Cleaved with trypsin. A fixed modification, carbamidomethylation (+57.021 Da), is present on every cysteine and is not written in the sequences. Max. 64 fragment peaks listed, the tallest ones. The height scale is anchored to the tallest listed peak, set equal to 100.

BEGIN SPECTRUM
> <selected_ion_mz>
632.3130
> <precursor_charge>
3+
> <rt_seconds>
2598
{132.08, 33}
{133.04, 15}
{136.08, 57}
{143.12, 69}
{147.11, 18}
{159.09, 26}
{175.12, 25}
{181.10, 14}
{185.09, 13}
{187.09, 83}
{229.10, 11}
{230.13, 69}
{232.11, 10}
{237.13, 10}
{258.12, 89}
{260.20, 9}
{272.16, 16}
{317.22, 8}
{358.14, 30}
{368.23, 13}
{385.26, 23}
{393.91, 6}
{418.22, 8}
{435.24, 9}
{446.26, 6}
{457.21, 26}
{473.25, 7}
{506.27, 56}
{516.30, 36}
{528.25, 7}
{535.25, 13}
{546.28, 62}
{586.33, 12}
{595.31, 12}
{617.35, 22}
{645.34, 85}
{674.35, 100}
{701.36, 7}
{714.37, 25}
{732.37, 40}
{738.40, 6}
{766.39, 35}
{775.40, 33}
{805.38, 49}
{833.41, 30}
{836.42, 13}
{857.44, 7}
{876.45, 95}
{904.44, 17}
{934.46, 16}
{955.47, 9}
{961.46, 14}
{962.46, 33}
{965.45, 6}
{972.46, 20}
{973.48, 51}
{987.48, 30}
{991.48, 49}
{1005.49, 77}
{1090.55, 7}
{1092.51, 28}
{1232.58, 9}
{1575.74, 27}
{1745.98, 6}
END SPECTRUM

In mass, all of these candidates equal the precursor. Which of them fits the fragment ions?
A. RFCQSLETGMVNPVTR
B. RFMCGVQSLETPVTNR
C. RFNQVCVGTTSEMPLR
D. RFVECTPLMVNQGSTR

Answer: C
b and y ions matched: 2 for A, 2 for B, 14 for C and 1 for D.

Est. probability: 0.99
Peak identities: 876.45 [a7+] | 645.34 [b5+] | 546.28 [b4+] | 973.48 [y9-H2O+] | 805.38 [b6+] | 991.48 [y9+] | 732.37 [y6+] | 516.30 [y4+] | 358.14 [internal-EMP] | 833.41 [y7+] | 175.12 [y1+] | 714.37 [y6-H2O+] | 385.26 [y3+] | 617.35 [a5+] | 904.44 [b7+] | 934.46 [y8+] | 133.04 [C(cam) immonium] | 961.46 [b8+] | 368.23 [y3-NH3+] | 1232.58 [b11-H2O+] | 418.22 [b3+] | 1090.55 [y10+]